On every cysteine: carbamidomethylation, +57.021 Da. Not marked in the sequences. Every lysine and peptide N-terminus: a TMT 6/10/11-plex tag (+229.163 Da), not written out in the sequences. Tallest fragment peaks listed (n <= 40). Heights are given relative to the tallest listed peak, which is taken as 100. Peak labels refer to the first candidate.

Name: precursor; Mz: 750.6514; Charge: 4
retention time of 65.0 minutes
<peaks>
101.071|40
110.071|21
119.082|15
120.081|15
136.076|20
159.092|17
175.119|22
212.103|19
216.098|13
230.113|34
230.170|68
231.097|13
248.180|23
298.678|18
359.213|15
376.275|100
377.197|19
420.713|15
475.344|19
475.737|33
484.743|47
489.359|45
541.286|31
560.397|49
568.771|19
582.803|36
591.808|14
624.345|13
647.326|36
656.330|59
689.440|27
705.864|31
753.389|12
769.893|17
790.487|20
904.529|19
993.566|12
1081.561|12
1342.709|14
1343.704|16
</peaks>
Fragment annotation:
y1 +K 376.28
y2 +L 489.36
y3 +A 560.40
y4 +E 689.44
y5 +T 790.49
y6 +N 904.53
b3 +AWH 624.35
b4 +E 753.39
b4^2 377.20
b5^2 +S 420.71
b6^2 +Q 484.74
b7 +I 1081.56
b7^2 541.29
b8^2 +T 591.81
b9^2 +E 656.33
b10^2 +V 705.86
b11^2 +Q 769.89
b6-H2O^2 475.74
b8-H2O^2 582.80
b9-H2O^2 647.33
internal QT-H2O 212.10
internal SQ 216.10
internal QT 230.11
internal TE 231.10
imm(Q) 101.07
imm(H) 110.07
imm(W) 159.09
tag ion 230.17
Leading candidate: AWHESQITEVQTQVTQNTEALK, 99%
Modifications: only the fixed ones; Calculated monoisotopic mass: 2998.5766 Da; Precursor error: -0.0 ppm; Backbone bonds with an ion: 15 of 21; Protein match: Keratin 18a, tandem duplicate 1 (krt18a.1, I3JRH6); Order not fixed by the main ion series: A1-H3, T12-Q16

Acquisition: The sample was taken from Oreochromis niloticus niloticus. Sample conditions: fraction: 10. Proteolytic enzyme: trypsin. The fragmentation method was HCD, and the measurements were made on Q Exactive.